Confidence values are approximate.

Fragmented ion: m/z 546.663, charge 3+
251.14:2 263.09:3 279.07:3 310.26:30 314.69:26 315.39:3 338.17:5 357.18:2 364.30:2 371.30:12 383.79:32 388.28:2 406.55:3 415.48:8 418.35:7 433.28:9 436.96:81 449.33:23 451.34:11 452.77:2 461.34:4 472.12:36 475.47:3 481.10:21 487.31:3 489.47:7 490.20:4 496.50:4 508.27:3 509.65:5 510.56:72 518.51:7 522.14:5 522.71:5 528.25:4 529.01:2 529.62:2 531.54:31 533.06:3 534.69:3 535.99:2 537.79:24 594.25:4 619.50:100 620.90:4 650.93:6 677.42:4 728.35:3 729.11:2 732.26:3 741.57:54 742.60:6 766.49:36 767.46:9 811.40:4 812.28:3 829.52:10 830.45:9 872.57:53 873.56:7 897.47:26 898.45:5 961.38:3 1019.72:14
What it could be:
#1 [+304.2071]-ILPIMFPALYR (confident, 99%)
Calculated monoisotopic mass: 1636.9699 Da | From protein: Serine/threonine-protein phosphatase 2A 56 kDa regulatory subunit (Ppp2r5d, Q7TNL5) | Protein's organism: Mus musculus | Measured neutral mass: 1636.967 Da | Stretches of unproven order: P7-A8, Y10-R11
Matched peaks:
y5^2 310.26
b3^2 314.69
y2 338.17
b4^2 371.30
y6^2 383.79
b1 418.35
y3-H2O 433.28
b5^2 436.96
y7^2 449.33
y3 451.34
b6^2 510.56
b2 531.54
y5 619.50
b9^2 650.93
b4 741.57
b4 13C 742.60
y6 766.49
y6 13C 767.46
b5 872.57
b5 13C 873.56
y7 897.47
y7 13C 898.45
b6 1019.72

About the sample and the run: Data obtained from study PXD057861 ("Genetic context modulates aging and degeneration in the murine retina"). Organism(s): Mus musculus. Conditions of this sample: material: retina; mixed conditions: nine mouse strains at 4, 12 and 18 months, both sexes, plus pooled carrier channel. Protein cleavage by trypsin. Spectra were recorded on Orbitrap Eclipse using CID fragmentation. Low-resolution MS/MS; allow 0.5 m/z on fragment masses.